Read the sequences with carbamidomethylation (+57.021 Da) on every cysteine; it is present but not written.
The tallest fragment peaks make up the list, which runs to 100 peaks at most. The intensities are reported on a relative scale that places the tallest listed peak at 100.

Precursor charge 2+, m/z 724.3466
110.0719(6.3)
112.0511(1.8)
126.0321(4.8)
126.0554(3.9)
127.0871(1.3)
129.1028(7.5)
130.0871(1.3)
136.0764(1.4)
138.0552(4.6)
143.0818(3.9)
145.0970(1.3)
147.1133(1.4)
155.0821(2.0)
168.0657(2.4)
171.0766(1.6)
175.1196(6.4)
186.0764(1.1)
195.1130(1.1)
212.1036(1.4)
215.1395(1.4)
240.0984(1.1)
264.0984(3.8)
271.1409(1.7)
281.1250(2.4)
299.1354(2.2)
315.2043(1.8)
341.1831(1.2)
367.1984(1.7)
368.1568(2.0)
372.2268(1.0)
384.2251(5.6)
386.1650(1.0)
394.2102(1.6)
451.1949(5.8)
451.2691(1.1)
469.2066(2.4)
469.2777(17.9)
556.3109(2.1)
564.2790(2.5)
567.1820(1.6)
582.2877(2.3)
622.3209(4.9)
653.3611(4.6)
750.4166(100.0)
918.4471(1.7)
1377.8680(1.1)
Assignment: TS[Phospho]SQTIPPSPGPAK (toss-up); else TSS[Phospho]QTIPPSPGPAK (long shot); else TSSQT[Phospho]IPPSPGPAK (long shot); else T[Phospho]SSQTIPPSPGPAK (long shot)
Protein match: C2 domain-containing protein (A0A913YG55) | Taxon: Exaiptasia diaphana | Observed mass: 1446.679 Da
Explained peaks for the first candidate: 127.0871 -> int(PG-CO) | 129.1028 -> y(1)-H2O | 130.0871 -> y(1)-NH3 | 147.1133 -> y(1) | 155.0821 -> int(PG) | 171.0766 -> b(2)-H3PO4 | 195.1130 -> int(PP) | 215.1395 -> int(TI) | 315.2043 -> y(3) | 367.1984 -> y(8)-NH3++ | 372.2268 -> y(4) | 386.1650 -> b(4)-H3PO4 | 469.2777 -> y(5) | 556.3109 -> y(6) | 567.1820 -> b(5)-H2O | 653.3611 -> y(7) | 750.4166 -> y(8)

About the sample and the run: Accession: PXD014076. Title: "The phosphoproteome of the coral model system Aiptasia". This one is from Exaiptasia diaphana. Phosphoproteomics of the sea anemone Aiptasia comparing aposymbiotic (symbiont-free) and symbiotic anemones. Sample conditions: material: whole anemones; extract: TiO2 phosphopeptide enrichment after high pH fractionation. The digest was prepared with trypsin. The software merged each recognised isotope cluster into one peak at charge 1.